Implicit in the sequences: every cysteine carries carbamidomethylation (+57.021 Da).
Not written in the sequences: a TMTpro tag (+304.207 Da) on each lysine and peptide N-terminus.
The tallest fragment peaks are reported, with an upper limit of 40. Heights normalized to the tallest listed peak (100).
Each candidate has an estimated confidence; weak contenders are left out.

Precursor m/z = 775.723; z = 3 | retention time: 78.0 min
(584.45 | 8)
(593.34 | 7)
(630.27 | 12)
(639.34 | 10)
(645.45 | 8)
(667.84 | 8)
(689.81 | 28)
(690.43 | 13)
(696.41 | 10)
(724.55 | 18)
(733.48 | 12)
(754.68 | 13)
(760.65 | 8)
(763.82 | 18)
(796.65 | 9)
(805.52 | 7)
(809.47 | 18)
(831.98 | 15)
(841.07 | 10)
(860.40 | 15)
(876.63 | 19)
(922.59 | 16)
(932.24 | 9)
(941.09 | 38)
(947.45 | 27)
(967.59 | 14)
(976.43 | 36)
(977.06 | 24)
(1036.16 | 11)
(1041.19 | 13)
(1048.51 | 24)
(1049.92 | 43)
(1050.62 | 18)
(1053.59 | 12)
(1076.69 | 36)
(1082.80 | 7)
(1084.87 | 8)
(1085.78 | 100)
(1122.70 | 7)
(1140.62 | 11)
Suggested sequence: DLYILMSHTSGSAAEAFAH 99%
PTMs: only the fixed ones
Matched intensity: 79%
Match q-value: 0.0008
Taxon: Homo sapiens
Precursor neutral mass: 2324.147 Da
Cleavage: one end was not made by the enzyme
Residues the ladder does not order: D1-Y3, G11-S12
Fragment ions: 584.45 is y12-H2O++; 593.34 is y12++; 639.34 is b8++; 645.45 is y6; 689.81 is b9++; 696.41 is b3; 724.55 is b10-H2O++; 733.48 is b10++; 796.65 is b12-H2O++; 805.52 is b12++; 809.47 is b4; 831.98 is b13-H2O++; 841.07 is b13++; 860.40 is y9; 876.63 is b14++; 922.59 is b5; 941.09 is b15++; 947.45 is y10; 967.59 is b16-H2O++; 976.43 is b16++; 1041.19 is b17-H2O++; 1048.51 is y11; 1049.92 is b17++; 1053.59 is b6; 1076.69 is b18-H2O++; 1085.78 is b18++; 1122.70 is b7-H2O; 1140.62 is b7

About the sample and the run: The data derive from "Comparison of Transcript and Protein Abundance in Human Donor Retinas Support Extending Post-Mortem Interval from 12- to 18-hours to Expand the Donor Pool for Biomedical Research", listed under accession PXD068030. Taxonomy: Homo sapiens. The sample: material: retina (macular punch inferior to fovea); mixed in multiplex: post-mortem interval 12 h and 18 h, 7 donors; fraction: high pH fraction 30% acetonitrile. Proteolysis was carried out with trypsin. Fragment spectra were generated by CID and measured on Orbitrap Eclipse. MS2 resolution: low (0.5 m/z tolerance).